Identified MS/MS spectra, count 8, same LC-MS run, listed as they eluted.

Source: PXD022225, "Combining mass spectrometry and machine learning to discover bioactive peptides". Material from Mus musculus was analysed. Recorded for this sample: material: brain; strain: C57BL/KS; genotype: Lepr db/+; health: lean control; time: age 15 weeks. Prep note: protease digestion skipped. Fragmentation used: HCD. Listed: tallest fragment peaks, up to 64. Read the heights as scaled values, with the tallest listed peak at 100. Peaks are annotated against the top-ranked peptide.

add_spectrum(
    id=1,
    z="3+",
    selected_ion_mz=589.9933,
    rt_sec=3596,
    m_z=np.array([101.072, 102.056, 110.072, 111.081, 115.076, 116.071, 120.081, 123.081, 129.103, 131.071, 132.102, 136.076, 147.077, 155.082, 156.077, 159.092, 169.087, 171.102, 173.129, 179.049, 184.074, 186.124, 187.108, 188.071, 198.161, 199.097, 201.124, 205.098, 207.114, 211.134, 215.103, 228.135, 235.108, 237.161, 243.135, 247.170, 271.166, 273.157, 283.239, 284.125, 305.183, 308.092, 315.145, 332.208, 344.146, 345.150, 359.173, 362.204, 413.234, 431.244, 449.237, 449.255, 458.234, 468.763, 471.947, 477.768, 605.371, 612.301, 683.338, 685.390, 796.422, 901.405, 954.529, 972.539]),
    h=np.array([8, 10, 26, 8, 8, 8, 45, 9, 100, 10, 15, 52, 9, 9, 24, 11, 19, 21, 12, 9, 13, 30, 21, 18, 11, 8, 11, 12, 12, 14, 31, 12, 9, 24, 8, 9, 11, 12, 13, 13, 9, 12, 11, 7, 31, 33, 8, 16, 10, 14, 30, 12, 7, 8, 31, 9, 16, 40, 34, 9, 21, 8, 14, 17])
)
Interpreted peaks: y3 at 305.183 | y4 at 362.204 | y5 at 449.237 | y6 at 612.301 | y7 at 683.338 | y8 at 796.422 | b2 at 228.135 | b6 at 685.390 | b9 at 972.539 | y1-18 at 102.056 | b9-18 at 954.529 | b9-18^2 at 477.768 | internal SGK at 273.157 | immonium Y at 136.076
Best match: LNTKLDLSSLAYSGKGT
Estimated confidence: confident
Explained intensity: 26%
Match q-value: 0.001
Measured neutral mass: 1766.958 Da
Order not fixed by the main ion series: L1-N2, T3-D6, L7-S9, K15-T17

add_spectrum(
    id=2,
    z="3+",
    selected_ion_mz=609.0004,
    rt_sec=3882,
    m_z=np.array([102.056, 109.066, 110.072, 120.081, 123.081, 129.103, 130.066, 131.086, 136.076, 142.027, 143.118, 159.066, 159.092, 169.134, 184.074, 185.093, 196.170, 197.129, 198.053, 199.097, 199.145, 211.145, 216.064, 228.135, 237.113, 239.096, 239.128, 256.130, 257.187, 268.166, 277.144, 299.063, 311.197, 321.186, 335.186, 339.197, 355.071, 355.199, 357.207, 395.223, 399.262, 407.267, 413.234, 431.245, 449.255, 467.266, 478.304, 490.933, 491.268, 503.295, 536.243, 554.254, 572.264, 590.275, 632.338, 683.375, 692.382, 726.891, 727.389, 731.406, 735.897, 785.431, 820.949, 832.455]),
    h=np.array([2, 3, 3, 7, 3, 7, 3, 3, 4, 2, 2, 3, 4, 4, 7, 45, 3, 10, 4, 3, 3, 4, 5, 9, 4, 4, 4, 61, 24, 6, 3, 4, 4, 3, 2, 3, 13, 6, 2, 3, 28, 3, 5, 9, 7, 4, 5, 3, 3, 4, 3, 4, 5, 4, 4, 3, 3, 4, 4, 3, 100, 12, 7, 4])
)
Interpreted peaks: y4 at 503.295 | y5 at 632.338 | y6 at 731.406 | y7 at 832.455 | y12^2 at 735.897 | y13^2 at 785.431 | y14^2 at 820.949 | b2 at 185.093 | b3 at 256.130 | b4 at 355.199 | y12-18^2 at 726.891 | y12-17^2 at 727.389 | b8-18^2 at 395.223 | a3 at 228.135 | internal VP-28 at 169.134 | internal VP at 197.129 | internal AVP at 268.166 | immonium E at 102.056 | immonium W at 159.092
Best match: [Acetyl]-AAAVPQRAWTVEQLRS
Estimated confidence: probable
Explained intensity: 56%
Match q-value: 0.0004
Measured neutral mass: 1823.979 Da
Order not fixed by the main ion series: A1-A2, P5-W9, Q13-S16

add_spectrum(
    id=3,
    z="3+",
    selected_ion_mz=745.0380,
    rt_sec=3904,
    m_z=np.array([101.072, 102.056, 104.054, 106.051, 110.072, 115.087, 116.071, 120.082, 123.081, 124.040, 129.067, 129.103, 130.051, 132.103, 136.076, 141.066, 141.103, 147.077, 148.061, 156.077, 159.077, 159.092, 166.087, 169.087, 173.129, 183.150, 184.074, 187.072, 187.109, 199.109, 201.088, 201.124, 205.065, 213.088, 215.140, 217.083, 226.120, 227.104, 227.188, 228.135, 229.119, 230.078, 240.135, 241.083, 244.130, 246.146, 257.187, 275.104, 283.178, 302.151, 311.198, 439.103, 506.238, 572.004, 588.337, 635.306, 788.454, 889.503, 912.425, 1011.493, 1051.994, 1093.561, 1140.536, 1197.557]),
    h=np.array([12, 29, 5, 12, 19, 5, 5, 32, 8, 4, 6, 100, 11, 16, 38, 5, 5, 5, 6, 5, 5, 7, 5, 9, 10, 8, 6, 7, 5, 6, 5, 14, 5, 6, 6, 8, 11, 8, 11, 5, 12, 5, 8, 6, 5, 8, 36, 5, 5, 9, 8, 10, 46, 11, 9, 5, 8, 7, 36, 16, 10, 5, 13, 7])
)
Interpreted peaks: y1 at 132.103 | y2 at 246.146 | y5 at 588.337 | y7 at 788.454 | y8 at 889.503 | y10 at 1093.561 | b1 at 130.051 | b4 at 506.238 | b5^2 at 302.151 | b8 at 912.425 | b9 at 1011.493 | b10 at 1140.536 | b11 at 1197.557 | y2-18 at 228.135 | y2-17 at 229.119 | b2-18 at 275.104 | a1 at 102.056 | internal PPPDVE at 635.306 | immonium M at 104.054 | immonium Y at 136.076
Best match: [Acetyl]-SYGRPPPDVEGM[Oxidation]TSLKVDNL
Estimated confidence: confident
Explained intensity: 38%
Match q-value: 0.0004
Measured neutral mass: 2232.092 Da
Order not fixed by the main ion series: Y2-R4, P6-D8, S14-L15, K16-D18

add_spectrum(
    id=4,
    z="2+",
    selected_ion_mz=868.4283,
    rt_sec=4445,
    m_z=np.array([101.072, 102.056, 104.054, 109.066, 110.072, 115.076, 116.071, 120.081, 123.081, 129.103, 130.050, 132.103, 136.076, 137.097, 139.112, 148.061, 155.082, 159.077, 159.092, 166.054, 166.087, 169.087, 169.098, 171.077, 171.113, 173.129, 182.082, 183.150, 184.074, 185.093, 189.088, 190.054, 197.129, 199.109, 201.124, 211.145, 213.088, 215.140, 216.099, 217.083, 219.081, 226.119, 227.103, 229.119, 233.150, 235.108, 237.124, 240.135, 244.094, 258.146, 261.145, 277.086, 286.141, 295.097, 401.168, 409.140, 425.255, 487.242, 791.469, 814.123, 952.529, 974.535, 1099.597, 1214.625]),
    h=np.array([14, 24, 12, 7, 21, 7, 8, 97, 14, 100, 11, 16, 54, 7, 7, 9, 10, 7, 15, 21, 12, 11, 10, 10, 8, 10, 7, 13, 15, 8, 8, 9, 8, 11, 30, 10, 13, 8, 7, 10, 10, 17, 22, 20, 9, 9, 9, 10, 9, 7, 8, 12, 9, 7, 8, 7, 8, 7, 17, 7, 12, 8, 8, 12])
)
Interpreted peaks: y1 at 166.054 | y2 at 295.097 | y3 at 409.140 | b9 at 1099.597 | b10 at 1214.625 | y2-18 at 277.086 | a1 at 101.072 | immonium E at 102.056 | immonium M at 104.054
Best match: QRMLDQTLLDLNEM[Oxidation]
Estimated confidence: probable
Explained intensity: 13%
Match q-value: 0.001
Measured neutral mass: 1734.842 Da
Order not fixed by the main ion series: Q1-L9

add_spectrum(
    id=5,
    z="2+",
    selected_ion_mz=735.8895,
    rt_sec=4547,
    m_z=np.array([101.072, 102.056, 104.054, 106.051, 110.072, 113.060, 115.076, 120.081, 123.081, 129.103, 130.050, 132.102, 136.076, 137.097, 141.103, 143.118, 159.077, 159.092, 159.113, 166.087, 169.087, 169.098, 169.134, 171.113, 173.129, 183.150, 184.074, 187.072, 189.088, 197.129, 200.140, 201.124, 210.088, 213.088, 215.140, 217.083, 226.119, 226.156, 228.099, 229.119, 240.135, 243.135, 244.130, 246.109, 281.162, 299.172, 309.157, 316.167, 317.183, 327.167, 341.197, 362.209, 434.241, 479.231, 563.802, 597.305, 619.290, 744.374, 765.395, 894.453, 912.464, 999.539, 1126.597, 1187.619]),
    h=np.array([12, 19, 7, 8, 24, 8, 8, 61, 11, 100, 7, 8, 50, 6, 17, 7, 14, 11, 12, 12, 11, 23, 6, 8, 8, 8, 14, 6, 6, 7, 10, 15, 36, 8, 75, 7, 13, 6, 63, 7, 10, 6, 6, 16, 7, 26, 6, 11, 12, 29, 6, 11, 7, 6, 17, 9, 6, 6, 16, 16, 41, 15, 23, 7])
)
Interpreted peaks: y2 at 215.140 | y3 at 362.209 | y10 at 1126.597 | y10^2 at 563.802 | b2 at 159.077 | b3 at 246.109 | y2-18 at 197.129 | b3-18 at 228.099 | b4-18 at 327.167 | internal PAF at 316.167 | internal SAKF at 434.241 | internal PAFY at 479.231 | immonium F at 120.081 | immonium Y at 136.076
Best match: ASSVPAFYSAKFPV
Estimated confidence: probable
Explained intensity: 37%
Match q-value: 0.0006
Measured neutral mass: 1469.764 Da
Order not fixed by the main ion series: A1-S2, P5-K11, P13-V14

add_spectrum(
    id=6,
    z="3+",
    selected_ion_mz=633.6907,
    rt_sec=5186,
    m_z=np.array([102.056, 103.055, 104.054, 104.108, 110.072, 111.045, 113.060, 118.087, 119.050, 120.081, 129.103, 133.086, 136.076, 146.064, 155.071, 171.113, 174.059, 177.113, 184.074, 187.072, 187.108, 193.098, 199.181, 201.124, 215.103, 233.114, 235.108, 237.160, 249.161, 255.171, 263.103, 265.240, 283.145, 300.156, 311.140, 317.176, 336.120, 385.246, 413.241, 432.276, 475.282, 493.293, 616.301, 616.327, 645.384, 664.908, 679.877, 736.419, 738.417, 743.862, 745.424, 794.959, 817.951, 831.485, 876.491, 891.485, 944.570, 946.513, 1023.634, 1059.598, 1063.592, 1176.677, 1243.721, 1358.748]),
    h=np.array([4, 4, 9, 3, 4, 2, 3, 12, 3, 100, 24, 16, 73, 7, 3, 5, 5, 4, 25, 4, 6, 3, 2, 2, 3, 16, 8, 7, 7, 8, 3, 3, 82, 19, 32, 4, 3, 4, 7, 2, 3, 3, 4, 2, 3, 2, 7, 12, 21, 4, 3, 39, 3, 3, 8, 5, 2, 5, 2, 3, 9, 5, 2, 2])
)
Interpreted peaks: y1 at 118.087 | y2 at 233.114 | y10 at 1063.592 | y11 at 1176.677 | y12^2 at 645.384 | y14^2 at 738.417 | y15^2 at 794.959 | y16^2 at 876.491 | b2 at 311.140 | b16^2 at 891.485 | y2-18 at 215.103 | a2 at 283.145 | internal IG at 171.113 | internal GE at 187.072 | internal IGE at 300.156 | internal GYD at 336.120 | internal IGEI at 413.241 | immonium E at 102.056 | immonium F at 120.081 | immonium Y at 136.076
Best match: FYIGEIIGKRGIVGYDV
Estimated confidence: confident
Explained intensity: 66%
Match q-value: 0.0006
Measured neutral mass: 1898.050 Da
Order not fixed by the main ion series: G4-E5, G8-Y15

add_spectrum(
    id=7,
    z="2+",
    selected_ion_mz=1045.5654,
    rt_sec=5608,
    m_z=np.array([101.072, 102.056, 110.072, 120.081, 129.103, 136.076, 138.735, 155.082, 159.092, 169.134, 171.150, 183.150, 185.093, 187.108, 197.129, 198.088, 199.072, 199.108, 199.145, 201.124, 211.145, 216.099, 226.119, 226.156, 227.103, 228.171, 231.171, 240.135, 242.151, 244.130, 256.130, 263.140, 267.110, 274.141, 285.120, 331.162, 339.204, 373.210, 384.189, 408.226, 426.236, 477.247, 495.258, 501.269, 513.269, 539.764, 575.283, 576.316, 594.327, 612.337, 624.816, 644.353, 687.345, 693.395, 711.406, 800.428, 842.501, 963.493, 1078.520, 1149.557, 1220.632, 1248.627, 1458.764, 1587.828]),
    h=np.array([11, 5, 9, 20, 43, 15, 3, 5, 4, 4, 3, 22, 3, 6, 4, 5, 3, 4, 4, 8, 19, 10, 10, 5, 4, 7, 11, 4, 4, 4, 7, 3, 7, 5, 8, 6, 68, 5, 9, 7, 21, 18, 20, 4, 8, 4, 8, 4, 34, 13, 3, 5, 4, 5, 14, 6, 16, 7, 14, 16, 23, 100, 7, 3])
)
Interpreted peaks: y2 at 231.171 | y8 at 842.501 | b6 at 687.345 | b7 at 800.428 | b8 at 963.493 | b9 at 1078.520 | b9^2 at 539.764 | b10 at 1149.557 | b10^2 at 575.283 | b11 at 1248.627 | b11^2 at 624.816 | b13 at 1458.764 | a11 at 1220.632 | internal SSV-18 at 256.130 | internal SSV at 274.141 | internal PIQ at 339.204 | internal SSVV at 373.210 | internal PIQS at 426.236 | internal PIQSS at 513.269 | internal PIQSSV at 612.337 | immonium Q at 101.072 | immonium Y at 136.076
Best match: [Acetyl]-ARTTSQLYDAVPIQSSVVL
Estimated confidence: probable
Explained intensity: 50%
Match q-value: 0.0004
Measured neutral mass: 2089.116 Da
Order not fixed by the main ion series: A1-Q6, P12-I13, Q14-V17, V18-L19

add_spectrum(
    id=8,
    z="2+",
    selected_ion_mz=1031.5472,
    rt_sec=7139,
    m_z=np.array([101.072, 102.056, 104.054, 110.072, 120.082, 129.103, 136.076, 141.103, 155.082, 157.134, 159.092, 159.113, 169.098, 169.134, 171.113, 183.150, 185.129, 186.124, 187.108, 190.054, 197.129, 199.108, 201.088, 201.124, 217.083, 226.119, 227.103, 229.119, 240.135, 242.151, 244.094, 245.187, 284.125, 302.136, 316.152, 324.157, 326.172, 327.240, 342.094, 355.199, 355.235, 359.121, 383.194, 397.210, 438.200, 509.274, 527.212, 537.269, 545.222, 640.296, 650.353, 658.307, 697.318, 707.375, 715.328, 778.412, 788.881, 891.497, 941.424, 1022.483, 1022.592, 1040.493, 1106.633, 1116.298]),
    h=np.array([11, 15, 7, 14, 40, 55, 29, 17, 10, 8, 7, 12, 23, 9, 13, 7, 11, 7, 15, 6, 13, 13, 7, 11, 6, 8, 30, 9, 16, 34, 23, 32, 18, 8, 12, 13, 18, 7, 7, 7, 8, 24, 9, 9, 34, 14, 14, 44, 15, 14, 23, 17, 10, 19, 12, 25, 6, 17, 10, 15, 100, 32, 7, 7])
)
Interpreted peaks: y2 at 245.187 | y10 at 1022.592 | b2 at 187.108 | b3 at 302.136 | b5 at 545.222 | b6 at 658.307 | b7 at 715.328 | b9 at 941.424 | b10 at 1040.493 | y4-18 at 355.235 | b2-18 at 169.098 | b3-18 at 284.125 | b5-18 at 527.212 | b6-18 at 640.296 | b7-18 at 697.318 | b10-18 at 1022.483 | a2 at 159.113 | internal LGA at 242.151 | internal PPE at 324.157 | internal PEV at 326.172 | internal DQD at 359.121 | internal DLGP at 383.194 | internal LGPE at 397.210 | internal PPEN at 438.200 | internal PPENV at 537.269 | internal PPENVL at 650.353 | immonium Q at 101.072 | immonium E at 102.056
Best match: SVDQDLGPEVPPENVLGALL
Estimated confidence: probable
Explained intensity: 54%
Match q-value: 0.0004
Measured neutral mass: 2061.080 Da
Order not fixed by the main ion series: S1-V2, Q4-D5, P8-E9, P11-A18